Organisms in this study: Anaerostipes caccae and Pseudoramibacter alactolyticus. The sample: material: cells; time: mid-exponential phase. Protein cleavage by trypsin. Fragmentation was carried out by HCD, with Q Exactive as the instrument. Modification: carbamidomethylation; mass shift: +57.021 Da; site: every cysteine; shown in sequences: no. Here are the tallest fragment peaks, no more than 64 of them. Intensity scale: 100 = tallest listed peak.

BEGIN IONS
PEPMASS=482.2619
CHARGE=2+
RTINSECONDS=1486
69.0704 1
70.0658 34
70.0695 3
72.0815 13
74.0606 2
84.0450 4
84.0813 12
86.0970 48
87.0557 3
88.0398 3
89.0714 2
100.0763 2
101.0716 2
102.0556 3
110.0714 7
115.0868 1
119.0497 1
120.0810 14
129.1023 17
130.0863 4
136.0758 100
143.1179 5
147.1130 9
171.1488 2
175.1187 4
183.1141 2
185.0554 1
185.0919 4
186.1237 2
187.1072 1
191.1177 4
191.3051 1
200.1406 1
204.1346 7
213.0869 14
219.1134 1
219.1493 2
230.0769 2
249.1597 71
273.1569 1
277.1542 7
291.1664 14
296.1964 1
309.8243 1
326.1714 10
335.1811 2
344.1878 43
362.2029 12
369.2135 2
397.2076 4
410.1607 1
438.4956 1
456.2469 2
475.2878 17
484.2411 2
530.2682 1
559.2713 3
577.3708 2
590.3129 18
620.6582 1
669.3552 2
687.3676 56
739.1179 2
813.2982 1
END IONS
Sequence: YLPDLASGK
P(correct): 99%
Monoisotopic mass: 962.5073 Da; Cleavages seen: 7 of 8; Measured neutral mass: 962.509 Da; Residues the ladder does not order: Y1-L2
Fragment annotation:
y1 147.1130
y2 204.1346
y3 291.1664
y4 362.2029
y5 475.2878
y6 590.3129
y7 687.3676
y7++ 344.1878
b2 277.1542
y1-H2O 129.1023
y1-NH3 130.0863
y2-H2O 186.1237
y2-NH3 187.1072
y3-H2O 273.1569
y7-H2O 669.3552
y7-H2O++ 335.1811
a2 249.1597
internal PD-CO 185.0919
internal PD 213.0869
internal LPD 326.1714
internal PDLA 397.2076
internal PDLAS 484.2411
imm(P) 70.0658
imm(K-NH3) 84.0813
imm(L/I) 86.0970
imm(D) 88.0398
imm(Y) 136.0758